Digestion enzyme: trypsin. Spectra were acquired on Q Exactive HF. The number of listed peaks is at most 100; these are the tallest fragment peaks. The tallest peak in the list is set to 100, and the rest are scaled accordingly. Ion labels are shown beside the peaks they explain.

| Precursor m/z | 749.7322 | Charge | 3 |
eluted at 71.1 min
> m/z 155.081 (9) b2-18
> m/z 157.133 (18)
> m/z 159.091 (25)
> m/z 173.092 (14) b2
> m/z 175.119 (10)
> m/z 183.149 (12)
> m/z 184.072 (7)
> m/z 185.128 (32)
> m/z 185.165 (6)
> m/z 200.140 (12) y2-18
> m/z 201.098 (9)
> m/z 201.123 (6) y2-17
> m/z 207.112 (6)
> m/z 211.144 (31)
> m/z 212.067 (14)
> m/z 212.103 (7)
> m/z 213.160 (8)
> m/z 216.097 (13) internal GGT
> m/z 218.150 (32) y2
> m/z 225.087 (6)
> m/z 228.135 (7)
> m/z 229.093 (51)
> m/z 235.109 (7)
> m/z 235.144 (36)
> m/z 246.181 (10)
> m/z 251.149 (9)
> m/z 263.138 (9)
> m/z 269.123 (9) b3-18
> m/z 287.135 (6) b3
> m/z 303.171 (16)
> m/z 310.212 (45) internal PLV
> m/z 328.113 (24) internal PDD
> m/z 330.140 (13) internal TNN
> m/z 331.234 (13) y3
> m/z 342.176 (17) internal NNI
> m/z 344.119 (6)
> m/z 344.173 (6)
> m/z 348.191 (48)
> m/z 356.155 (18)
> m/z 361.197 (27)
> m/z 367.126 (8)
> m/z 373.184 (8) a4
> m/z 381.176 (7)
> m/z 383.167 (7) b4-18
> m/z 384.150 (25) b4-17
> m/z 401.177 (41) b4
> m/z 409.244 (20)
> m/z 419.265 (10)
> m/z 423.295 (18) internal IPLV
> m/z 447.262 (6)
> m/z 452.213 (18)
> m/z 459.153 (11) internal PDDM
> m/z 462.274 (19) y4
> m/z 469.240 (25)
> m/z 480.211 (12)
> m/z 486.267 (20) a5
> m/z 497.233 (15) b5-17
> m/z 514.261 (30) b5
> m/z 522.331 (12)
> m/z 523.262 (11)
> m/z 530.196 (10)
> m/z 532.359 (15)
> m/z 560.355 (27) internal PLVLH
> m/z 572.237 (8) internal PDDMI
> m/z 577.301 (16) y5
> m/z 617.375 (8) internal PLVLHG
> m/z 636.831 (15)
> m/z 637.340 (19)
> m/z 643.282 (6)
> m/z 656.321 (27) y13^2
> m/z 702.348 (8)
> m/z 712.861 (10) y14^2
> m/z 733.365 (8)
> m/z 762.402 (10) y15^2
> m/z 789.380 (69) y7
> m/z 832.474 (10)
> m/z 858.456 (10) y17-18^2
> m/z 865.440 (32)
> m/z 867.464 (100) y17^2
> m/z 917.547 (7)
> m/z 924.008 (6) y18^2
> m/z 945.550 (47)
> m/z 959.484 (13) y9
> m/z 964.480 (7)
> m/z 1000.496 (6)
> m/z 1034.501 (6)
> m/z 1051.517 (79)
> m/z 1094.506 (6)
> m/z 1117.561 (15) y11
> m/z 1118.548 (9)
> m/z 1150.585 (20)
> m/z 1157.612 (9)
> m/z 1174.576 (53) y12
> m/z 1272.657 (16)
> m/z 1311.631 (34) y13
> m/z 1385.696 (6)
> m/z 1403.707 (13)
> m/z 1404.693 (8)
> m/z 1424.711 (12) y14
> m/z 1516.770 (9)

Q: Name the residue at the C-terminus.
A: K, lysine.

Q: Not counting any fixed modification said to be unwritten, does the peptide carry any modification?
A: Negative.

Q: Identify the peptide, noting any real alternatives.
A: ATNNIPLVLHGGTGIPDDMIAK
How sure: confident, 99%
Another precursor seems to contribute: LAYVWNNDIYVK (2+), giving b2 185.128, y2 246.181, b3 348.191, y3 409.244, b4 447.262, y4 522.331, y7 865.440, y8 1051.517, y9 1150.585